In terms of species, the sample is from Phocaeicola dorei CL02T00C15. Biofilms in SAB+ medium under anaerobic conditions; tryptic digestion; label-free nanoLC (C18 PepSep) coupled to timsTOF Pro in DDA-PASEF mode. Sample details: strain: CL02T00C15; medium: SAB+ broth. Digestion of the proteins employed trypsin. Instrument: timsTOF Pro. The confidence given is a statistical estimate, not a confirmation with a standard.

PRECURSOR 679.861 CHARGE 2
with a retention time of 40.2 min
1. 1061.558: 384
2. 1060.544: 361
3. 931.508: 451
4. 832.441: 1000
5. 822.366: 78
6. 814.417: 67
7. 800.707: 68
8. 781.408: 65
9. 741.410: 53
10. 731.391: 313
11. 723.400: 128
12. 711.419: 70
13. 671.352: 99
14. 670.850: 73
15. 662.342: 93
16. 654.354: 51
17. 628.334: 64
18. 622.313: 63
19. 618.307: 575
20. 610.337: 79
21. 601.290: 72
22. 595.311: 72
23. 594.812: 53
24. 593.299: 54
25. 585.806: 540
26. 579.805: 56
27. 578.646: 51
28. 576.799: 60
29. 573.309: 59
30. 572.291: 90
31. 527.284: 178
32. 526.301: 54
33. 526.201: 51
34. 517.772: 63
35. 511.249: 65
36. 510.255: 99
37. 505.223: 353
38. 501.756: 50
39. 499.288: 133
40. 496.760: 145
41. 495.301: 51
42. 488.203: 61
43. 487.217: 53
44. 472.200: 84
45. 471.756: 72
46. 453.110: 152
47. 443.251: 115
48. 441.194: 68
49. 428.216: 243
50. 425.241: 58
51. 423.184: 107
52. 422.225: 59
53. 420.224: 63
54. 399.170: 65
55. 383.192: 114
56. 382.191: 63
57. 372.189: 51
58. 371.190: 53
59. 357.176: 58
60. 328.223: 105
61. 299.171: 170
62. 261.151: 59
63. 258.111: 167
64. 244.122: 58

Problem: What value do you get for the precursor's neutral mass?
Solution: 1357.707 Da, where the mass equals 2 times (m/z − 1.00728).

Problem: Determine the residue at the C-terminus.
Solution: Lysine, symbol K.

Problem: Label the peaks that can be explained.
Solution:
261.151  y2
299.171  b3
328.223  int(TIL)
357.176  int(QEV)
371.190  int(LQE)
372.189  y3-H2O
428.216  b4
443.251  int(EVTI)
472.200  int(LDEN)
487.217  y4-H2O
488.203  y4-NH3
499.288  a5
505.223  y4
510.255  b5-NH3
527.284  b5
585.806  y10-H2O(2+)
594.812  y10(2+)
595.311  y10(2+) 13C
601.290  y5-NH3
618.307  y5
628.334  b6
670.850  p-H2O(2+)
671.352  p-NH3(2+)
723.400  b7-H2O
731.391  y6
741.410  b7
814.417  y7-H2O
832.441  y7
931.508  y8
1060.544  y9

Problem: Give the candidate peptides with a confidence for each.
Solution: GLQEVTILDENK (0.99)

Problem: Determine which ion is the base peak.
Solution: The peak at m/z 832.441 is assigned to y7, which represents the last 7 residues (TILDENK), charge 1+.

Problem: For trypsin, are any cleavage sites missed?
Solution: It has none.

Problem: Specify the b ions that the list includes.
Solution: b3, b4, b5, b6 and b7.